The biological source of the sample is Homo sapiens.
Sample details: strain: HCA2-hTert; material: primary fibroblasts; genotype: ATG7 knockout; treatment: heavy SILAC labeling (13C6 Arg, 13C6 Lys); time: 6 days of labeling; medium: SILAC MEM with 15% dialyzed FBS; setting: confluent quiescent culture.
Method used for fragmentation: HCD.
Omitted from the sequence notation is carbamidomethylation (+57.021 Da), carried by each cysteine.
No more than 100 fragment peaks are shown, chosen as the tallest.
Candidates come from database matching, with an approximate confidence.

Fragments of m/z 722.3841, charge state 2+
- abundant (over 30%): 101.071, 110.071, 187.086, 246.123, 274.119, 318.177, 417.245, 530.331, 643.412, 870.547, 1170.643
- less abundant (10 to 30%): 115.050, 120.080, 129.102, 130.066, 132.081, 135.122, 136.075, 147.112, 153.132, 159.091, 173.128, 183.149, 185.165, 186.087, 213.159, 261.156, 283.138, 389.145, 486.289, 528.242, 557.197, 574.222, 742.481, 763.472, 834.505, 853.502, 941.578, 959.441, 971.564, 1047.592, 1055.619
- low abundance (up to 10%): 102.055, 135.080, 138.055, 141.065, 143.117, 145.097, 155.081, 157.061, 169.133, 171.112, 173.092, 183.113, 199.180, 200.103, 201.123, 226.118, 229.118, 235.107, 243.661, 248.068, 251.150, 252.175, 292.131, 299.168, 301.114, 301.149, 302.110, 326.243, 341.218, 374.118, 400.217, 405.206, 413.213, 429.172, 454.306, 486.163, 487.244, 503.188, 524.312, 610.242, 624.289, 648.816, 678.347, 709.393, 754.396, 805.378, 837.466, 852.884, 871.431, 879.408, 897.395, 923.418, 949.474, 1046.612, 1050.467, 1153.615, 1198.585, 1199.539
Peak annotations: 246.123: a2, 274.119: b2, 1170.643: y11, 318.177: y3, 417.245: y4, 530.331: y5, 643.412: y6, 870.547: y8, 101.071: Imm-Q, 742.481: y7, 1055.619: y10, 185.165: int. VI-CO, 129.102: y1-H2O, 941.578: y9, 159.091: Imm-W, 574.222: b5, 186.087: int. NA, 389.145: b3, 147.112: y1, 261.156: y2, 557.197: b5-NH3, 213.159: int. VI, 301.149: y3-NH3, 301.114: int. DNA, 341.218: int. QVI, 302.110: int. WD, 200.103: int. AQ, 400.217: y4-NH3, 486.163: b4-NH3, 429.172: int. DNAQ, 503.188: b4, 413.213: int. NAQV, 326.243: int. VIL, 1153.615: y11-NH3
Likeliest peptide: SWDNAQVILVGNK (prob. 70%) or SWDNAQVLLVGNK (prob. 30%)
The sequence fits with Ile and with Leu.
Observed mass: 1442.754 Da